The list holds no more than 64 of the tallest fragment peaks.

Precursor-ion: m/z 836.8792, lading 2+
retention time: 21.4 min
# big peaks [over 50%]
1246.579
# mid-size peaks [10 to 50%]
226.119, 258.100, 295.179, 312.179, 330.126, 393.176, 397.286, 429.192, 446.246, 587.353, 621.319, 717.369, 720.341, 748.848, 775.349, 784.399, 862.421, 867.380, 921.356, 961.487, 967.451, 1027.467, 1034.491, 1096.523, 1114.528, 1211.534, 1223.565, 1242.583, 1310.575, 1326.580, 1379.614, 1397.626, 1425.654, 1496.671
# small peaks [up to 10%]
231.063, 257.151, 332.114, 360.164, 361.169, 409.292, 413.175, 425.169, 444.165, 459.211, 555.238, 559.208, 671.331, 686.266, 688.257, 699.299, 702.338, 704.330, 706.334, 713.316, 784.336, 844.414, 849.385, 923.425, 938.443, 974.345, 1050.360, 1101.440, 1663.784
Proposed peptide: VDDTQFVRFDSDAAS (very strong)
Elemental formula: C71H105N19O28
Mass error: +3.7 ppm
Bonds covered: 10 of 14
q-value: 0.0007
Observed mass: 1671.744 Da
Residues whose order the peaks leave open: V1-D3, V7-R8, F9-D10
Annotated peaks: y(9) = 967.451 | y(10) = 1114.528 | y(11) = 1242.583 | b(3) = 330.126 | b(8) = 961.487 | b(10) = 1223.565 | b(11) = 1310.575 | b(12) = 1425.654 | b(12)^2 = 713.316 | b(13) = 1496.671 | b(13)^2 = 748.848 | b(14)^2 = 784.336 | y(10)-H2O = 1096.523 | y(12)-NH3 = 1326.580 | b(4)-H2O = 413.175 | b(12)-H2O^2 = 704.330 | b(14)-H2O^2 = 775.349 | a(12) = 1397.626 | internal DDT = 332.114

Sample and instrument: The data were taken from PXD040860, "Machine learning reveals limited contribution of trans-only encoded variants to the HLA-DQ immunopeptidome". Sample source (organism): Homo sapiens. Sample details: run type: fraction series; strain: IHW09031; material: HLA-homozygous B lymphoblastoid cells; medium: RPMI with 15% fetal bovine serum and sodium pyruvate; extract: HLA-DQ-bound peptides (SPVL3 antibody affinity eluate); fraction: RP-HPLC fraction 20. Undigested sample; no protease applied. The mass spectrometer used for acquisition was TripleTOF 5600.